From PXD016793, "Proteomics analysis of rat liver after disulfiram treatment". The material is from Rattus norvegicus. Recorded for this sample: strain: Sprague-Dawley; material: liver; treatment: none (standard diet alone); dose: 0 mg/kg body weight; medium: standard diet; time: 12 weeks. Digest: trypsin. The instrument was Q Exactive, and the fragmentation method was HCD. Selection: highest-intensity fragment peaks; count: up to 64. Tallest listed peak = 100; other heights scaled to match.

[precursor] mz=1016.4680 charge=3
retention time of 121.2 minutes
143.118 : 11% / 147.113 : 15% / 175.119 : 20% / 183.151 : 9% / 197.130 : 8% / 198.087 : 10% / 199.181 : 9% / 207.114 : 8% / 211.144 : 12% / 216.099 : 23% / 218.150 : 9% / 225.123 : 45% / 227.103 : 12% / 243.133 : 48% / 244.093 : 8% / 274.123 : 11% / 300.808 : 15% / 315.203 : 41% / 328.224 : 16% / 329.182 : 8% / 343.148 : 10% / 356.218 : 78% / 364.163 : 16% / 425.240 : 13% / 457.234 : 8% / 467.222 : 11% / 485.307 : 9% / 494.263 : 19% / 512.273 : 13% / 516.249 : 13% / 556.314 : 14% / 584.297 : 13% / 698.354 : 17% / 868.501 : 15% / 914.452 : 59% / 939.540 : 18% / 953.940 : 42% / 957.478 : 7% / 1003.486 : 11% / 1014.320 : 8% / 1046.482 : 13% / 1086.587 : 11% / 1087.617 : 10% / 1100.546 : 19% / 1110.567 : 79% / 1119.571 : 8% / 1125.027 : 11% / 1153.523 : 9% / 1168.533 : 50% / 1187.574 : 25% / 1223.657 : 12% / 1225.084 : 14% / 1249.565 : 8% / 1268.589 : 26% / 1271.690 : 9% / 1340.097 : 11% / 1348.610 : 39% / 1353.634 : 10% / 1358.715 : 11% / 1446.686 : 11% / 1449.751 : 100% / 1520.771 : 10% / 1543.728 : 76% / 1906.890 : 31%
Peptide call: NTLSLM(ox)HSC(cam)GM(ox)YDFSGQFAFHVGLPAK
Posterior probability: 0.90
Mods: oxidation on M6, carbamidomethylation on C9 and oxidation on M11; Molecular formula: C135H199N35O40S3; Calculated monoisotopic mass: 3046.3776 Da; Precursor neutral mass: 3046.382 Da; Residues the ladder does not order: N1-T2, S4-F14, G16-F18, F20-V22, G23-L24
Peak assignments: y1 = 147.113 | y2 = 218.150 | y3 = 315.203 | y5 = 485.307 | y8 = 868.501 | y9 = 939.540 | y12 = 1271.690 | y13 = 1358.715 | b2 = 216.099 | b3 = 329.182 | b2-18 = 198.087 | b5-17 = 512.273